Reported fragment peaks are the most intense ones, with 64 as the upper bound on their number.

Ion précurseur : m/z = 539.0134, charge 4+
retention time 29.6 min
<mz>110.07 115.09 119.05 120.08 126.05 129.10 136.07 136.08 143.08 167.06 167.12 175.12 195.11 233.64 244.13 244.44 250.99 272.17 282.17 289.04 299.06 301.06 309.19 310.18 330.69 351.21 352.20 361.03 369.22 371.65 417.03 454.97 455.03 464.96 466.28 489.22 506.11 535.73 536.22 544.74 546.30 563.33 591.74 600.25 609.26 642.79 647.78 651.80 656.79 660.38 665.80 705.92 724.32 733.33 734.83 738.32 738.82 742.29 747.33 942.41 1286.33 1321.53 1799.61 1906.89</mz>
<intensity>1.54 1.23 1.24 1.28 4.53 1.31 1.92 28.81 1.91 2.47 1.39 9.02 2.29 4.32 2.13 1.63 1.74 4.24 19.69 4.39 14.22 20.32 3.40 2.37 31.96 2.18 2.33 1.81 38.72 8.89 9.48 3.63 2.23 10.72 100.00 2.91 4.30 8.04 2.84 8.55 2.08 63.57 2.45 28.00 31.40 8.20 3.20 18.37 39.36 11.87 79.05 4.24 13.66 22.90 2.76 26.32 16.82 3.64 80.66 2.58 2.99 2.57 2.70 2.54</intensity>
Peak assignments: 175.12 y(1) +R, 272.17 y(2) +P, 369.22 y(3) +P, 466.28 y(4) +P, 233.64 y(4)^2, 563.33 y(5) +P, 282.17 y(5)^2, 660.38 y(6) +P, 330.69 y(6)^2, 544.74 b(9)^2, 609.26 b(10)^2 +E, 665.80 b(11)^2 +L, 747.33 b(12)^2 +Y, 351.21 y(3)-18, 352.20 y(3)-17, 546.30 y(5)-17, 535.73 b(9)-18^2, 536.22 b(9)-17^2, 600.25 b(10)-18^2, 656.79 b(11)-18^2, 738.32 b(12)-18^2, 738.82 b(12)-17^2, 167.12 internal-PP-28, 195.11 internal-PP, 110.07 imm. H, 120.08 imm. F, 136.08 imm. Y
Ranking:
- ESGFQHHHQELYPPPPPR	secure
Modified residues: none | Theoretical neutral mass: 2152.0239 Da | Error: +0.3 ppm | Protein: Homeobox protein Hox-C4 (HOXC4, P09017) | Species: Homo sapiens | Measured neutral mass: 2152.024 Da

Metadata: Derived from Homo sapiens. Peptides were generated by digestion with trypsin. Precursor fragmentation: HCD.